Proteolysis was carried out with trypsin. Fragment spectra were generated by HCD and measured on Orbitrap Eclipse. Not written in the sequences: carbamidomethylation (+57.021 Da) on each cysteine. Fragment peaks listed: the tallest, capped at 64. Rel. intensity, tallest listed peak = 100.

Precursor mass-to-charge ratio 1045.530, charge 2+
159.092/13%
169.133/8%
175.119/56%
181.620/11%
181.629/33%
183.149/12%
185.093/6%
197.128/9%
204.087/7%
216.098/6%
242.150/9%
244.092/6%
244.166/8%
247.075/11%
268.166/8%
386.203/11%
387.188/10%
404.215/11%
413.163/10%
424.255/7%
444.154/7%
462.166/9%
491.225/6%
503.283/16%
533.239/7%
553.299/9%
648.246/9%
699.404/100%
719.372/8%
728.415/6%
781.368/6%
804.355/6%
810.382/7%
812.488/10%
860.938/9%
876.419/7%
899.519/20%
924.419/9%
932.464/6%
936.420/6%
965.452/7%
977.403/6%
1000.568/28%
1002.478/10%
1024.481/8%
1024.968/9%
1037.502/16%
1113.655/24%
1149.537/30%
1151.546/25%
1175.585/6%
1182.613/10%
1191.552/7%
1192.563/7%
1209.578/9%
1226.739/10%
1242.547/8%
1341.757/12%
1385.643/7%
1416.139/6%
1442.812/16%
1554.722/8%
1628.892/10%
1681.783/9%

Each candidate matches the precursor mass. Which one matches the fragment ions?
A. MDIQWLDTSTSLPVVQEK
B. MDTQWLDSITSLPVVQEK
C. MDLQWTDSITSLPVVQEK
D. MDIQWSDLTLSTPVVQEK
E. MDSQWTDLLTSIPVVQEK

Answer: E

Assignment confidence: 0.99
Assignments:
y6: 699.404
y9: 1000.568
y10: 1113.655
y8: 899.519
y4: 503.283
y13: 1442.812
W immonium: 159.092
y12: 1341.757
b2: 247.075
y3-H2O: 386.203
y3: 404.215
y3-NH3: 387.188
y11: 1226.739
y7: 812.488
y14: 1628.892
internal-PVVQE: 553.299
b4: 462.166
internal-PV: 197.128
b5: 648.246
internal-PV-CO: 169.133
b4-H2O: 444.154
internal-PVVQ: 424.255
b8: 977.403
internal-SQ: 216.098